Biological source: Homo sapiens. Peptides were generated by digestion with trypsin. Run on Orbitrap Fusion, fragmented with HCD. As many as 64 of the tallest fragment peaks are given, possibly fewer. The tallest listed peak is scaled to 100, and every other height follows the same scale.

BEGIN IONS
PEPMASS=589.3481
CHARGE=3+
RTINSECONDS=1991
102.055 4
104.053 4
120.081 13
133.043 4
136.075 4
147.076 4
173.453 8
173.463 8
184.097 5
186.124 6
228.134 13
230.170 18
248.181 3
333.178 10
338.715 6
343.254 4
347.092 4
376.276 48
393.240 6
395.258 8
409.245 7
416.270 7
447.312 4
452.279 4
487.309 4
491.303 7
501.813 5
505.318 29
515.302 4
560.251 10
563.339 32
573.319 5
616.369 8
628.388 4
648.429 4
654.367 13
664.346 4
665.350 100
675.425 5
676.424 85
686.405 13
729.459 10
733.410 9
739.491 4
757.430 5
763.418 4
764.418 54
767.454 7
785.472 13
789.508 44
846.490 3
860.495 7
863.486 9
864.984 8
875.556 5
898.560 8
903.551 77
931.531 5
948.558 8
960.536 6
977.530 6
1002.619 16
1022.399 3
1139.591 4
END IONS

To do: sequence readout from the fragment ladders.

Charge 3+ and m/z 589.3481 put the neutral mass of the precursor at 1765.022 Da.

The y series goes from the C-terminus, and its starting value is water plus a proton (19.018):
y1 376.276: +357.258 = K(+229.16)
y2 505.318: +129.042 = E
y3 665.350: +160.032 = C(+57.02)
y4 764.418: +99.068 = V
y5 863.486: +99.068 = V
y6 977.530: +114.044 = N
Last y ion to MH+: 788.50 = an unread stretch

b series | from N-terminus | start H+ (1.007):
b2 416.270: +415.263 = perhaps S + V, after taking off the terminal +229.16 (order unknown)
b3 563.339: +147.069 = F
b4 676.424: +113.085 = L/I
b5 789.508: +113.084 = L/I
b6 903.551: +114.043 = N
b7 1002.619: +99.068 = V

The steps fix [415.263 Da]FLLNVVC(+57.02)EK(+229.16), where a mass stands for residues that they leave open. Mass does not tell L from I, so L stands for either.

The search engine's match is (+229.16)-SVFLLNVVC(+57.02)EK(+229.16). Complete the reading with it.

Gap 415.263 -> (+229.16)-SV (415.263)
Total: 1765.021 Da calculated, 1765.022 Da from the precursor.

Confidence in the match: firm
Fragment annotation:
m/z 102.055: Imm-E
m/z 120.081: Imm-F
m/z 133.043: Imm-C(cam)
m/z 228.134: LN internal
m/z 230.170: intact tag
m/z 333.178: y3^2
m/z 376.276: y1
m/z 416.270: b2
m/z 487.309: y2-H2O
m/z 505.318: y2
m/z 563.339: b3
m/z 648.429: a4
m/z 665.350: y3
m/z 676.424: b4
m/z 764.418: y4
m/z 789.508: b5
m/z 863.486: y5
m/z 875.556: a6
m/z 903.551: b6
m/z 977.530: y6
m/z 1002.619: b7